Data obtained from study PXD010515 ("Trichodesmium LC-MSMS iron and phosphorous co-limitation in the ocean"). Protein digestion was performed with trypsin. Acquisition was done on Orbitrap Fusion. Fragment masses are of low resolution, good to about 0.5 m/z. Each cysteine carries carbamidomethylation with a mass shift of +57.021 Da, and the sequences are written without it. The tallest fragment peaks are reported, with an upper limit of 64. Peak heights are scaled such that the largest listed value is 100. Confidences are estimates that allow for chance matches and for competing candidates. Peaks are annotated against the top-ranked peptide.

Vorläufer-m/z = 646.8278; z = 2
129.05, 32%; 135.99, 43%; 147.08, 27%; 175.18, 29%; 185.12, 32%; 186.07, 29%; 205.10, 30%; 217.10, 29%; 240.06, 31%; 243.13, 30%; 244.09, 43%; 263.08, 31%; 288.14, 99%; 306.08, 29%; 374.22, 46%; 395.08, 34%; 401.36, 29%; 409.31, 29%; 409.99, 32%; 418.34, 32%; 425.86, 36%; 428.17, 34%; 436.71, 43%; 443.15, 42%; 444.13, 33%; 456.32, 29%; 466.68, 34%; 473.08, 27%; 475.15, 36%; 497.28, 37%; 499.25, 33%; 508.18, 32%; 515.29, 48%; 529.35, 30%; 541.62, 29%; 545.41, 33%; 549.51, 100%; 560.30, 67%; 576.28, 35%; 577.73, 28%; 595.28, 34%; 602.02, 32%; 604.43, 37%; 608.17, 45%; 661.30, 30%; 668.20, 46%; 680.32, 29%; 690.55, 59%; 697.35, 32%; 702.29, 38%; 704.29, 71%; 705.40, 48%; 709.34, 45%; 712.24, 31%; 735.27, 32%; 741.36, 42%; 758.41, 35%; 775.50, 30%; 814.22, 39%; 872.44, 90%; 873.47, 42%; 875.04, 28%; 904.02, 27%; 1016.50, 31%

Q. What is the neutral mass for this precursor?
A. Taking the proton mass 1.00728 off the m/z and then multiplying by 2 gives 1291.641 Da.

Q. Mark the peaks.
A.
147.08 y1 +K
374.22 y3 +LN
473.08 y4 +V
560.30 y5 +S
661.30 y6 +T
775.50 y7 +N
872.44 y8 +P
436.71 y8++
205.10 b2 +FG
306.08 b3 +T
129.05 y1-H2O
243.13 y2-H2O
456.32 y4-NH3
288.14 b3-H2O
873.47 y8 iso1

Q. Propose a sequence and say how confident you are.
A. FGTDPNTSVLNK (0.99)

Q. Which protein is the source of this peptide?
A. Glucose-methanol-choline oxidoreductase (Tery_1077, Q116X8), residues 446 to 457.

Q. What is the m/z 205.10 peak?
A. m/z 205.10 is b2: the first 2 residues (FG), charge 1+.

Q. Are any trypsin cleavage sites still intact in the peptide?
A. There are none.

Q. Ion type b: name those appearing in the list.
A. b2 and b3.